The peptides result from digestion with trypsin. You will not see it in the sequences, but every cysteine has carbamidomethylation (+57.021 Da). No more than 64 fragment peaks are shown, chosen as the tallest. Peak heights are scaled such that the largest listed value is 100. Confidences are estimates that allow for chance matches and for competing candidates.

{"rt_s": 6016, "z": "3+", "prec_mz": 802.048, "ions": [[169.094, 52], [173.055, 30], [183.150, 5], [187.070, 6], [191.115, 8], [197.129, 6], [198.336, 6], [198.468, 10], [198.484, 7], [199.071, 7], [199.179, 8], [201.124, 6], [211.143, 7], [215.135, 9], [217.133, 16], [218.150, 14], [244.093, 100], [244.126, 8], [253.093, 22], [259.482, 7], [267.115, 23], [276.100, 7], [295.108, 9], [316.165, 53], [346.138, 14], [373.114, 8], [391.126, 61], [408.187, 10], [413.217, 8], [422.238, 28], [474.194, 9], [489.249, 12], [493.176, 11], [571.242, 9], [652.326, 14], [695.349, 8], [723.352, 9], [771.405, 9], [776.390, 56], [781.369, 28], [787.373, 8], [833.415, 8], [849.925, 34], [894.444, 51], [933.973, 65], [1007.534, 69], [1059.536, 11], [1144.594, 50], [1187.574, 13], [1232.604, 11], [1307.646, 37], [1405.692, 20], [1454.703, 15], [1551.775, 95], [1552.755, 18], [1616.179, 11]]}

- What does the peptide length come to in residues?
  The peptide has 21 residues.

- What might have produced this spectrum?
  DGAM[Oxidation]FPAFPFYHLIETEGFAK
Certainty: 0.99

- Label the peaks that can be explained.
  b3 (244.09) | y13 (1551.78) | y9 (1007.53) | y16++ (933.97) | b4 (391.13) | y13++ (776.39) | internal FPA (316.17) | y8 (894.44) | y10 (1144.59) | y11 (1307.65) | y14++ (849.93) | b2 (173.06) | y7 (781.37) | y4 (422.24) | internal M[Oxidation]F-CO (267.12) | y6 (652.33) | y2 (218.15) | internal PFY (408.19) | internal M[Oxidation]F (295.11) | b5-CH4SO (474.19) | b4-H2O (373.11) | internal PAFP (413.22) | internal GAM[Oxidation] (276.10) | y2-NH3 (201.12) | internal EG (187.07)

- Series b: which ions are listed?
  b2, b3 and b4.

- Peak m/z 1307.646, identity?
  The signal at m/z 1307.646 is annotated y11: the last 11 residues (YHLIETEGFAK), charge 1+.